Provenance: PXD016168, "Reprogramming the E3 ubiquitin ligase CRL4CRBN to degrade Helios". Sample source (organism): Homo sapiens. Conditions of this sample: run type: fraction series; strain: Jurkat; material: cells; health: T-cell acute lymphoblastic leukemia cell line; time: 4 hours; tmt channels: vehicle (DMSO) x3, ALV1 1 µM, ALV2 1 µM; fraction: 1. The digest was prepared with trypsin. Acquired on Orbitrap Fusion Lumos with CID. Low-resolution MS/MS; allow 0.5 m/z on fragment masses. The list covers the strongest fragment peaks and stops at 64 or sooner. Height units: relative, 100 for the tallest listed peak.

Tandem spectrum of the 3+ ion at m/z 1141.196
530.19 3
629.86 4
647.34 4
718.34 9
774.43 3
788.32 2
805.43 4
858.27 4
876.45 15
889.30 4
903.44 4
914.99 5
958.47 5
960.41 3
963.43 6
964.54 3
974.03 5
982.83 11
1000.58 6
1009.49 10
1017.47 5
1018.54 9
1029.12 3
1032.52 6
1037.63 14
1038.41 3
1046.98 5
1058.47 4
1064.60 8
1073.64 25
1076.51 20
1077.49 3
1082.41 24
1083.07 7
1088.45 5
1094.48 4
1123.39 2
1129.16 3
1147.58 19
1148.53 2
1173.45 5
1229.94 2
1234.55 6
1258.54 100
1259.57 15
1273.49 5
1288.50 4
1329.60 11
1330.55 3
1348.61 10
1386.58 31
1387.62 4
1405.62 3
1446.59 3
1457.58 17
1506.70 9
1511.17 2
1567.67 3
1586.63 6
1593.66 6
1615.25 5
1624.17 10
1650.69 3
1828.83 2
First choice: [TMT6plex]-DNSTASASLASNGTSGGQEAGAPEEEEDELLR, probability 99%
PTMs: a TMT 6/10/11-plex tag on the N-terminus
Theoretical neutral mass: 3420.5604 Da
Intensity explained: 86%
Bonds covered: 25 of 31
Observed mass: 3420.566 Da
Stretches of unproven order: D1-T4, G17-Q18, P23-E24, E27-D28
Peak annotations:
530.19 3 (unassigned)
629.86 4 (y10++)
647.34 4 (b4+)
718.34 9 (b5+)
774.43 3 (y6+)
788.32 2 (b6-NH3+)
805.43 4 (b6+)
858.27 4 (unassigned)
876.45 15 (b7+)
889.30 4 (unassigned)
903.44 4 (y7+)
914.99 5 (y17++)
958.47 5 (y18++)
960.41 3 (unassigned)
963.43 6 (b8+)
964.54 3 (b8+ isotope)
974.03 5 (b19-H2O++)
982.83 11 (b19++)
1000.58 6 (unassigned)
1009.49 10 (unassigned)
1017.47 5 (unassigned)
1018.54 9 (b20++)
1029.12 3 (unassigned)
1032.52 6 (y8+)
1037.63 14 (y20++)
1038.41 3 (unassigned)
1046.98 5 (b21++)
1058.47 4 (b9-H2O+)
1064.60 8 (unassigned)
1073.64 25 (b22-H2O++)
1076.51 20 (b9+)
1077.49 3 (b9+ isotope)
1082.41 24 (b22++)
1083.07 7 (unassigned)
1088.45 5 (unassigned)
1094.48 4 (y21++)
1123.39 2 (unassigned)
1129.16 3 (unassigned)
1147.58 19 (b10+)
1148.53 2 (b10+ isotope)
1173.45 5 (y23++)
1229.94 2 (y24++)
1234.55 6 (b11+)
1258.54 100 (y10+)
1259.57 15 (y10+ isotope)
1273.49 5 (y25++)
1288.50 4 (unassigned)
1329.60 11 (y11+)
1330.55 3 (unassigned)
1348.61 10 (b12+)
1386.58 31 (y12+)
1387.62 4 (unassigned)
1405.62 3 (b13+)
1446.59 3 (b28++)
1457.58 17 (y13+)
1506.70 9 (b14+)
1511.17 2 (b29++)
1567.67 3 (b30++)
1586.63 6 (y14+)
1593.66 6 (b15+)
1615.25 5 (b31-H2O++)
1624.17 10 (b31++)
1650.69 3 (b16+)
1828.83 2 (y17+)